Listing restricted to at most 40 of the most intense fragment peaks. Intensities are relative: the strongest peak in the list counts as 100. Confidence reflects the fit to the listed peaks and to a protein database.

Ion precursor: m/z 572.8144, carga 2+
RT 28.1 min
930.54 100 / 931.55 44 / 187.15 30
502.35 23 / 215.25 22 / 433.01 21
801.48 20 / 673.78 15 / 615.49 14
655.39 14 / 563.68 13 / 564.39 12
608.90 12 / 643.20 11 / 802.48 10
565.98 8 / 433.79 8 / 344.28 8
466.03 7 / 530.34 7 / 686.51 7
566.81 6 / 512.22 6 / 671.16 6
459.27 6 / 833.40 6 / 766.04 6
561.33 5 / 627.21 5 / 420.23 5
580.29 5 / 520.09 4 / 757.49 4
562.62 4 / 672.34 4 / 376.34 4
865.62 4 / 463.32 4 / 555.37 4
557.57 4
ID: TIEDAINAGLK, probability 0.99
Theoretical neutral mass: 1143.6136 Da
Precursor error: +0.6 ppm
Explained intensity: 65%
Bonds covered: 6 of 10
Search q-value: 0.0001
Source protein: RNA-binding protein KhpB (khpB, A0A0U2MJF5)
Explained peaks:
| m/z | ion |
|---|---|
| 502.35 | y5+ |
| 615.49 | y6+ |
| 686.51 | y7+ |
| 801.48 | y8+ |
| 930.54 | y9+ |
| 466.03 | y9++ |
| 215.25 | b2+ |
| 344.28 | b3+ |
| 459.27 | b4+ |
| 530.34 | b5+ |
| 757.49 | b7+ |
| 512.22 | b5-H2O+ |
| 187.15 | a2+ |
| 563.68 | prec-H2O++ |
| 802.48 | y8+ isotope |
| 931.55 | y9+ isotope |

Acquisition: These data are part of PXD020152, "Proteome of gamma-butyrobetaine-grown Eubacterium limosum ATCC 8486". The sample was obtained from Eubacterium limosum. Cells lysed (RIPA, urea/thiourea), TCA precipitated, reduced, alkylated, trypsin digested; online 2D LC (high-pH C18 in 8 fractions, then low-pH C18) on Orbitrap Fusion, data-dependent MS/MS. Digestion protease: trypsin. Spectrometer: Orbitrap Fusion. Expect fragment mass errors of up to 0.5 m/z.